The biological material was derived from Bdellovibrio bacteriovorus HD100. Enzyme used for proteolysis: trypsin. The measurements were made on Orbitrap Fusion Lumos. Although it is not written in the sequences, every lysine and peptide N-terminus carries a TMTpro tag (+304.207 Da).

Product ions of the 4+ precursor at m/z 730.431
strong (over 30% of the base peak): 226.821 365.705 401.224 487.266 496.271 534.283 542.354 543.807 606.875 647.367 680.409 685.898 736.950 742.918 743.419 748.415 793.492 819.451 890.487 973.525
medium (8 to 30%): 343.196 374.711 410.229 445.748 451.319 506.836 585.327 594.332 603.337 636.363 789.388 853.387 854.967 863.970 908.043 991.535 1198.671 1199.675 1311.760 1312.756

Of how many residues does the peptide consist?
Peptide length = 18 residues.

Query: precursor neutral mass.
From (m/z − 1.00728) × 4 we get 2917.695 Da.

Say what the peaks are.
451.319	y1 +K
506.836	y3²⁺ +EK
542.354	y4²⁺ +A
606.875	y5²⁺ +E
680.409	y6²⁺ +F
736.950	y7²⁺ +I
793.492	y8²⁺ +I
908.043	y10²⁺ +TQ
534.283	b2 +ND
647.367	b3 +I
748.415	b4 +T
819.451	b5 +A
890.487	b6 +A
991.535	b7 +T
973.525	b7-H2O
343.196	LTQ internal

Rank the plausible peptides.
NDITAATLTQIIFEAEKK (prob. 99%)

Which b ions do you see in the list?
b2, b3, b4, b5, b6 and b7.

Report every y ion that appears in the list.
y1, y3, y4, y5, y6, y7, y8 and y10.

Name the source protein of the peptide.
Putative regulator for granula-associated protein (Bd0223, Q6MR75), residues 60 to 77.